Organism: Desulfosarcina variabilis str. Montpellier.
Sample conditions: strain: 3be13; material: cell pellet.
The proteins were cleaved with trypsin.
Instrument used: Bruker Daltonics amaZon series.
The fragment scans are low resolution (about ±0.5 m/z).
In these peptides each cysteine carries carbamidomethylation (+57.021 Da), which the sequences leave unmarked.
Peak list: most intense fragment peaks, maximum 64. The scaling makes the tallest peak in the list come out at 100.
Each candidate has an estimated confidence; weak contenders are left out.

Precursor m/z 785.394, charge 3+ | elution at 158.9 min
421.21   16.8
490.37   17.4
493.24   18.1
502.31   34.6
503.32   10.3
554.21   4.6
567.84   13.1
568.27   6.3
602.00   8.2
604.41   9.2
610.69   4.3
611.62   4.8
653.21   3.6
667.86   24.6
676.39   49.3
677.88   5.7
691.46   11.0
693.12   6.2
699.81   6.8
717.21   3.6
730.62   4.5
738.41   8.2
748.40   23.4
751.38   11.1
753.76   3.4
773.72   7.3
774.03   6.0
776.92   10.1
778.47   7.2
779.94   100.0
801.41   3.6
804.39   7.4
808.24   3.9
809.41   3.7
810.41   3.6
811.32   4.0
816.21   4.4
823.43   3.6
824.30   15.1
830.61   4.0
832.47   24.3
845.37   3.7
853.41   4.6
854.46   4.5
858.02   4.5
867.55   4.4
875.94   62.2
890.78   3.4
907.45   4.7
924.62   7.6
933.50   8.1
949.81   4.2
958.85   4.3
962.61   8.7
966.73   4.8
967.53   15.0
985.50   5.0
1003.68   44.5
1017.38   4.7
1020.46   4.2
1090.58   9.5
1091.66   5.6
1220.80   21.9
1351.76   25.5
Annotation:
490.37,y4
604.41,y5 +N
691.46,y6 +S
748.40,y7 +G
1003.68,y10 +PGT
502.31,y10++
567.84,y11++ +M
967.53,y19++
421.21,b3 +FLC
907.45,b8
1020.46,b9 +I
1220.80,b11 +SL
1351.76,b12 +M
676.39,b12++
875.94,b17++
1090.58,b21++
985.50,y10-H2O
602.00,b11-H2O++
832.47,b16++ or y8-NH3
Suggested sequence: FLCPCAGTISLMPGTGSNPAFR - 90%
Explained intensity: 51%
Cleavages seen: 10 of 21